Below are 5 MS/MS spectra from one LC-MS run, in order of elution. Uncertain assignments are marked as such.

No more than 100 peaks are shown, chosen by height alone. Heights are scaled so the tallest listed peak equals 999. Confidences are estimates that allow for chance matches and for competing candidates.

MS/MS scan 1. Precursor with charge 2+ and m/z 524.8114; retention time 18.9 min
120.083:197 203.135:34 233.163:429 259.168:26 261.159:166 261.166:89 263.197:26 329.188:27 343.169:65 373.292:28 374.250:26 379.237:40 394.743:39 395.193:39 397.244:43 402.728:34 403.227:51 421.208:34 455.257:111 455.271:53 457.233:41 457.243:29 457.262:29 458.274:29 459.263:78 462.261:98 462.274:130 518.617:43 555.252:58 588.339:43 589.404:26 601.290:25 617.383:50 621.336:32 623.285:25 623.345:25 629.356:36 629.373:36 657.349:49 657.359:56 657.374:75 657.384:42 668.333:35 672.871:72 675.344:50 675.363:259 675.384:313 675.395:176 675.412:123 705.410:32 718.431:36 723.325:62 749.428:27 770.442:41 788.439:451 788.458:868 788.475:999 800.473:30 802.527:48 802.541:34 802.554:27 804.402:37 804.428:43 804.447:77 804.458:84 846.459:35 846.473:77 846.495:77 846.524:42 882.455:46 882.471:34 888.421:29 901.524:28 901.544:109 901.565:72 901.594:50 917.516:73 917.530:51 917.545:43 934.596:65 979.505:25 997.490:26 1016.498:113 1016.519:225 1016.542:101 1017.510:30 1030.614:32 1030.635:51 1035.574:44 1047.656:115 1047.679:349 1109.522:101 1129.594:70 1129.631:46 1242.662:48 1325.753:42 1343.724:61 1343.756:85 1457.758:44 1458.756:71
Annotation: 203.135: y2 +AL, 588.339: y5 +RTQ, 675.384: y6 +S, 788.458: y7 +I, 901.544: y8 +I, 261.159: b2 +FI, 374.250: b3 +I, 617.383: b5 +SR, 718.431: b6 +T, 846.473: b7 +Q, 917.516: b8 +A, 459.263: b8++, 657.374: y6-H2O, 329.188: y6-H2O++, 770.442: y7-H2O, 233.163: a2, 458.274: internal-ISRT, 120.083: imm F
Proposed sequence: FIISRTQAL
Probability: 99%
Theoretical neutral mass: 1047.6077 Da; Explained intensity: 30%; Cleavages seen: 8 of 8; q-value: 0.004

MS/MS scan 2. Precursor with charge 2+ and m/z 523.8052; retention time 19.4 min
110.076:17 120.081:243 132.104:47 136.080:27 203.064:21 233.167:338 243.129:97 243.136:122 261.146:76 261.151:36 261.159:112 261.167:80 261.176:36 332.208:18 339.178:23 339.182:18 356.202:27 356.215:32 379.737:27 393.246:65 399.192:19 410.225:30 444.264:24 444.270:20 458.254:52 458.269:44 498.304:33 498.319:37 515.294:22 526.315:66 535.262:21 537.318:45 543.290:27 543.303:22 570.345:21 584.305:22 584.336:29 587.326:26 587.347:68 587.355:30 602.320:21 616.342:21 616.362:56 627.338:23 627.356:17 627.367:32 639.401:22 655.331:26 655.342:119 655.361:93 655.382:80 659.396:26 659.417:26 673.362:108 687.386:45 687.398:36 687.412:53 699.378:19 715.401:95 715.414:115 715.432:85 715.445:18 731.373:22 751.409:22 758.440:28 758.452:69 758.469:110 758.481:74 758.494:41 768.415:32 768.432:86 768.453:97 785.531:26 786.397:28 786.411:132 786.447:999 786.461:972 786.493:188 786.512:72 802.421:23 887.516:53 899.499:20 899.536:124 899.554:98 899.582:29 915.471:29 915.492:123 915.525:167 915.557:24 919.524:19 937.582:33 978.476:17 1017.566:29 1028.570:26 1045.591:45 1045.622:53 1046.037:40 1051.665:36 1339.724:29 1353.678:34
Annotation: 132.104: y1 +L, 261.146: y2 +E, 587.355: y5 +RAV, 715.414: y6 +Q, 786.447: y7 +A, 899.536: y8 +L, 261.159: b2 +FL, 616.362: b5 +AQR, 687.398: b6 +A, 786.461: b7 +V, 915.492: b8 +E, 458.254: b8++, 243.136: y2-H2O, 768.432: y7-H2O, 768.453: b7-H2O, 233.167: a2, 758.469: a7, 887.516: a8, 515.294: prec-NH3++, 120.081: imm F
Proposed sequence: FLAQRAVEL
Probability: 98%
Theoretical neutral mass: 1045.5920 Da; Explained intensity: 52%; Cleavages seen: 8 of 8; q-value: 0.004

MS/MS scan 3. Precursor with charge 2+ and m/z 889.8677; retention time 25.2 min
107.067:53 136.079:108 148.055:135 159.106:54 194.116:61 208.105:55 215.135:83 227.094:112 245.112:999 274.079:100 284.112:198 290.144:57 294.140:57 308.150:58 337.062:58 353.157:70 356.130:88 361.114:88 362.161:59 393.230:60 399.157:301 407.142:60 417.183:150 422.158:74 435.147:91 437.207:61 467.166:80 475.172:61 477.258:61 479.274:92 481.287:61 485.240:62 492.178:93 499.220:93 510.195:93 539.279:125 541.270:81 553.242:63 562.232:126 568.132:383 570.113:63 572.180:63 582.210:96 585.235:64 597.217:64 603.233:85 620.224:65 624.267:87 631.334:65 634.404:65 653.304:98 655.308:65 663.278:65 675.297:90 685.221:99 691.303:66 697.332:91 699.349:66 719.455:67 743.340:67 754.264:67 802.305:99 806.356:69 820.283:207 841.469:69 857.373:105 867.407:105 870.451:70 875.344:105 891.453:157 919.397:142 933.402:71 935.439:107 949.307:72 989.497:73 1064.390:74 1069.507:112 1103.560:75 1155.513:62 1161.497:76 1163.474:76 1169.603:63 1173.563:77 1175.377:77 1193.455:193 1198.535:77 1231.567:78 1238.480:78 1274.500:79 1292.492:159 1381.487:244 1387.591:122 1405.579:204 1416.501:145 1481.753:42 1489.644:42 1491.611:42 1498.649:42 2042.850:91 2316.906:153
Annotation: 245.112: y2 +PE, 1064.390: b9, 1292.492: b11 +EV, 1405.579: b12 +L, 697.332: y6-H2O, 1161.497: y10-H2O, 1387.591: y12-H2O, 582.210: b5-H2O, 754.264: b7-H2O
Proposed sequence: EDEPEGDYEEVLEPE
Probability: 45%
Runners-up: other 55%

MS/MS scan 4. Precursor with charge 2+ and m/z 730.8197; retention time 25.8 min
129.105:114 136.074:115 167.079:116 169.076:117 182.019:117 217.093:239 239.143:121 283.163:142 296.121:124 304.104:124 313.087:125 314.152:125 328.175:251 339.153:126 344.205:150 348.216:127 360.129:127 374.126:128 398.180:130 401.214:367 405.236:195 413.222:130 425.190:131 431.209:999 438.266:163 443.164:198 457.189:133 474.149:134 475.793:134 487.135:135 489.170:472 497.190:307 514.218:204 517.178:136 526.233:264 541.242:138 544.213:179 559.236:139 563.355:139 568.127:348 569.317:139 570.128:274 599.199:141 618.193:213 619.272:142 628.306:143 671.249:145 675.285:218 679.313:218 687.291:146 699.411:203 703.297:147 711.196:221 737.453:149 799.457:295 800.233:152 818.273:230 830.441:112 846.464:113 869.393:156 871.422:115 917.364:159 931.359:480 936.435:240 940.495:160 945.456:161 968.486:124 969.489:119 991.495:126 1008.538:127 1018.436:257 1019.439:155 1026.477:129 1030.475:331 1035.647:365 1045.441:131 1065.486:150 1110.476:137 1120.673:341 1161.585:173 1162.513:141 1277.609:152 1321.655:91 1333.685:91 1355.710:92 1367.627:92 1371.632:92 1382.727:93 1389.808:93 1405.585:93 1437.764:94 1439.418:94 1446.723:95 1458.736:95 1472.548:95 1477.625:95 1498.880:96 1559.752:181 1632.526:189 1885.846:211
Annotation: 431.209: y4, 618.193: b5, 818.273: b7 +AE, 931.359: b8 +L
Proposed sequence: DDEEEAELVPSEV
Probability: 45%
Runners-up: other 55%

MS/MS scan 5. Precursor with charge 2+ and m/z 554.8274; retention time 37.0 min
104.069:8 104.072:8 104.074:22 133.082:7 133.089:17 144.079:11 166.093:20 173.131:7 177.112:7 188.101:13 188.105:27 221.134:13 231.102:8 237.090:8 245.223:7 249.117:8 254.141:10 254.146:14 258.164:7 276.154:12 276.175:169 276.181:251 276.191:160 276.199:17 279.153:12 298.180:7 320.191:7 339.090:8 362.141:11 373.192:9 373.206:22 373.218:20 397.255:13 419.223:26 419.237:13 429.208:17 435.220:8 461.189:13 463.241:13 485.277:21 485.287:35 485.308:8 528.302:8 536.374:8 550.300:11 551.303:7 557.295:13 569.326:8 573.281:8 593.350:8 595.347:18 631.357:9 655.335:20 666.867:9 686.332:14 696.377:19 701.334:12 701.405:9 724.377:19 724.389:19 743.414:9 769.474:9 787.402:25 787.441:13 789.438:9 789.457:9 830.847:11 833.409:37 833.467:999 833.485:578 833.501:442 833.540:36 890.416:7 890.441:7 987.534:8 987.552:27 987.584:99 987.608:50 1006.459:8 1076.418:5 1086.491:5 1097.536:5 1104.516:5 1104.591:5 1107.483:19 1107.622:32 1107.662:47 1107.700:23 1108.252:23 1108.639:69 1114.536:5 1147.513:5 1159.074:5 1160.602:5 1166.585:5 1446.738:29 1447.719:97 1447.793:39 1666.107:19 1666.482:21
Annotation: nothing assigned
Proposed sequence: unidentified

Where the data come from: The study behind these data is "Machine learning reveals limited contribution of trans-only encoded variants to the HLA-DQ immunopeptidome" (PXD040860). Source species: Homo sapiens. Experimental condition: run type: fraction series; strain: IHW09023; material: HLA-homozygous B lymphoblastoid cells; medium: RPMI with 15% fetal bovine serum and sodium pyruvate; extract: HLA-DQ-bound peptides (SPVL3 antibody affinity eluate); fraction: RP-HPLC fraction 21. Enzyme field: none; sample not digested. The instrument was TripleTOF 5600.